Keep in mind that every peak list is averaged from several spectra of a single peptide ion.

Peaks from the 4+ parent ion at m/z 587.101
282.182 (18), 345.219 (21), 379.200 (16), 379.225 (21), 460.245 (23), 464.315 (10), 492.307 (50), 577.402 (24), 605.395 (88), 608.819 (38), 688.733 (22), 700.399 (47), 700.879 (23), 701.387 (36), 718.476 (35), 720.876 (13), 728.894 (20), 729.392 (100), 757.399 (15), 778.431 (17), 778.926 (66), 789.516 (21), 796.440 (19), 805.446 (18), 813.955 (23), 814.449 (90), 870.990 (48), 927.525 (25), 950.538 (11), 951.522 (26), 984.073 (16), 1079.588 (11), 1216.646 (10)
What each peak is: y3 (345.22) | y4 (460.25) | y6 (701.39) | y7 (814.45) | y8 (951.52) | y9 (1079.59) | y10 (1216.65) | y10^2+ (608.82) | y12^2+ (700.88) | y13^2+ (729.39) | y14^2+ (778.93) | y16^2+ (870.99) | y17^2+ (927.53) | y18^2+ (984.07) | y19^3+ (688.73) | b3 (282.18) | b4 (379.23) | b5 (492.31) | b6 (605.40) | b7 (718.48) | b8 (789.52) | y13-17^2+ (720.88) | a5 (464.32) | a6 (577.40) | int IHQ (379.20)
Proposed peptide: PAIPILLAVGAIHQHLIQN(deam)GLR
Confidence: near certain, 98%
Modifications: deamidation on N19 | Monoisotopic mass: 2344.3743 Da | Bond coverage: 15 of 21 | From protein: Ferredoxin-dependent glutamate synthase, chloroplastic (GLSF, P23225) | Position in protein: 716-737 | Species: Zea mays | Residues whose order the peaks leave open: P1-I3, A11-I12, I17-Q18, G20-R22

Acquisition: Species: Zea mays. Ions fragmented via CID.